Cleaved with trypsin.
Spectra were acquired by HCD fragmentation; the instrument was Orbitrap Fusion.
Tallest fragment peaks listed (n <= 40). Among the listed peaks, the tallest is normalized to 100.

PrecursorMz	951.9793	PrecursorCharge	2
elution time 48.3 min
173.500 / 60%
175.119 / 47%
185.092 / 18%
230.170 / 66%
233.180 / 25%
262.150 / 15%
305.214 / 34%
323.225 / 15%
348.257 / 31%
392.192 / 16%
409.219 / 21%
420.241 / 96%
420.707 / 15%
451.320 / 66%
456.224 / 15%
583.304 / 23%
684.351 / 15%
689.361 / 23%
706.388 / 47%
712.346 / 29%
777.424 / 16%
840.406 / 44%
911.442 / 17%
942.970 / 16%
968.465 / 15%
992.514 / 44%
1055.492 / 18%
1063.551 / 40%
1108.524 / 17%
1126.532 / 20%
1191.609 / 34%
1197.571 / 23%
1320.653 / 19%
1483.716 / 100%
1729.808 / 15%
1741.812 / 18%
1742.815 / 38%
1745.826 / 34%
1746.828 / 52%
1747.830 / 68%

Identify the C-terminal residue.
Arginine (R).

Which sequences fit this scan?
[+304.2071]-DYEQAGSAAPSIFSR
Posterior probability: 0.99

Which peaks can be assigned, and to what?
175.119 y1, 262.150 y2, 409.219 y3, 706.388 y6, 777.424 y7, 992.514 y10, 1063.551 y11, 1191.609 y12, 1320.653 y13, 1483.716 y14, 420.241 b1, 583.304 b2, 712.346 b3, 840.406 b4, 911.442 b5, 968.465 b6, 1055.492 b7, 1126.532 b8, 1197.571 b9, 392.192 y3-NH3, 689.361 y6-NH3, 1108.524 b8-H2O, 684.351 a3, 942.970 precursor-H2O(2+), 185.092 internal PS, 305.214 intact tag

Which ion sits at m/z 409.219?
That's y3 at m/z 409.219, in other words the last 3 residues (FSR), charge 1+.

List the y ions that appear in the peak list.
y1, y2, y3, y6, y7, y10, y11, y12, y13 and y14.